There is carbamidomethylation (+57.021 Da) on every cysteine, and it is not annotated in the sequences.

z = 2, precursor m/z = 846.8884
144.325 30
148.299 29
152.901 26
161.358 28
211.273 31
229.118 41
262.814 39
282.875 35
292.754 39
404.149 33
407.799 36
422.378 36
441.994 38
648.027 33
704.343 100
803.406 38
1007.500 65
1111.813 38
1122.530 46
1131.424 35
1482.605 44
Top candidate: IDNNNDGFVAEDELK
Conf.: 90%
Mass error: -1.0 ppm; Cleavages seen: 5 of 14; Protein match: Calumenin a (CALU, A0A671UDV4)
Peak identities: y6 (704.343), y9 (1007.500), y10 (1122.530), b2 (229.118), y7 (803.406)

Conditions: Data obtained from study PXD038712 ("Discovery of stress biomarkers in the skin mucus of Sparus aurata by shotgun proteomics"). Taxon: Sparus aurata. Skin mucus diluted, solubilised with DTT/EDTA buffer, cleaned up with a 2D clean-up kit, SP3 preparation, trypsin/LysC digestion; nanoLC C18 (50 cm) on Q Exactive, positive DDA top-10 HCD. Recorded for this sample: material: skin mucus; treatment: hypoxia. The protease used was trypsin. The spectra were recorded on Q Exactive.